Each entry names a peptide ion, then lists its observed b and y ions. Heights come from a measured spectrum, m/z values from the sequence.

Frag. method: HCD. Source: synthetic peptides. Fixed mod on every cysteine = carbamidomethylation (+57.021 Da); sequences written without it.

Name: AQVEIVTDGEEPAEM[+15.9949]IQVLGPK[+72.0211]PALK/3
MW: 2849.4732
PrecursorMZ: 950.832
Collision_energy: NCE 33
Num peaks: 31
147.113 99 y1
200.103 361 b2
260.197 95 y2
299.171 220 b3
331.234 37 y3
363.231 51 y6^2
391.742 56 y7^2
428.214 313 b4
428.287 999 y4
448.284 14 y8^2
541.298 315 b5
628.403 28 y5
640.366 204 b6
725.456 427 y6
741.414 72 b7
782.477 906 y7
840.474 64 y15^2
856.441 39 b8
895.561 605 y8
913.463 33 b9
994.630 270 y9
1042.505 54 b10
1122.688 229 y10
1171.548 153 b11
1235.772 98 y11
1339.638 15 b13
1382.808 31 y12
1468.680 32 b14
1511.850 33 y13
1615.716 22 b15
1679.940 46 y15

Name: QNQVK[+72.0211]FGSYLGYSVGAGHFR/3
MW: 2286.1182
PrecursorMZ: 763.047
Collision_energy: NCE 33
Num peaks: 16
175.119 412 y1
243.109 155 b2
322.667 107 y6^2
470.236 141 b4
516.268 108 y4
644.326 794 y6
670.352 101 b5
735.860 75 y14^2
743.395 284 y7
830.427 633 y8
909.452 96 y16^2
993.490 328 y9
1050.512 999 y10
1124.537 90 b9
1163.596 343 y11
1470.712 140 y14

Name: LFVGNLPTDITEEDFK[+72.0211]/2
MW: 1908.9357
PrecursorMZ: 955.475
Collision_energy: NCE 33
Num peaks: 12
261.160 385 b2
531.293 81 b5
610.272 100 y4
644.377 57 b6
739.314 94 y5
840.362 208 y6
953.446 88 y7
1169.521 92 y9
1266.574 999 y10
1379.658 154 y11
1493.701 38 y12
1550.722 137 y13

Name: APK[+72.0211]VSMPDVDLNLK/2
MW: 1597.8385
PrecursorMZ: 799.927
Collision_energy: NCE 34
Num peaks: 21
147.113 140 y1
169.097 99 b2
260.197 86 y2
369.213 999 b3
374.240 167 y3
468.282 162 b4
487.324 161 y4
555.314 121 b5
602.351 109 y5
686.354 52 b6
701.419 109 y6
764.408 66 y13^2
816.446 30 y7
898.434 30 b8
913.499 466 y8
1044.539 113 y9
1112.529 26 b10
1131.571 418 y10
1230.640 225 y11
1339.656 31 b12
1430.756 57 y12

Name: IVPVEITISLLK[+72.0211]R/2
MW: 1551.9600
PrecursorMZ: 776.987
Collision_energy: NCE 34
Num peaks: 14
175.119 304 y1
213.160 109 b2
310.213 53 b3
375.235 83 y2
488.319 112 y3
601.403 118 y4
670.911 58 y11^2
688.435 539 y5
801.519 339 y6
902.567 999 y7
1015.651 488 y8
1144.694 914 y9
1243.762 264 y10
1340.815 559 y11

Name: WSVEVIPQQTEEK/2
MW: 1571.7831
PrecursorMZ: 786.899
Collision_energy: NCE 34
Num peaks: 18
147.113 27 y1
274.119 107 b2
276.155 24 y2
373.187 34 b3
405.198 15 y3
430.211 12 y7^2
502.230 89 b4
506.246 77 y4
601.298 42 b5
634.304 77 y5
714.382 7 b6
762.363 32 y6
859.416 999 y7
972.500 237 y8
1071.568 97 y9
1200.611 108 y10
1299.679 46 y11
1386.711 51 y12

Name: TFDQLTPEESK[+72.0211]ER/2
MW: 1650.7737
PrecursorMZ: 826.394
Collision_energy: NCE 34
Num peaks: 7
175.119 194 y1
249.123 137 b2
364.150 82 b3
946.448 999 y7
1047.495 445 y8
1160.579 101 y9
1403.665 114 y11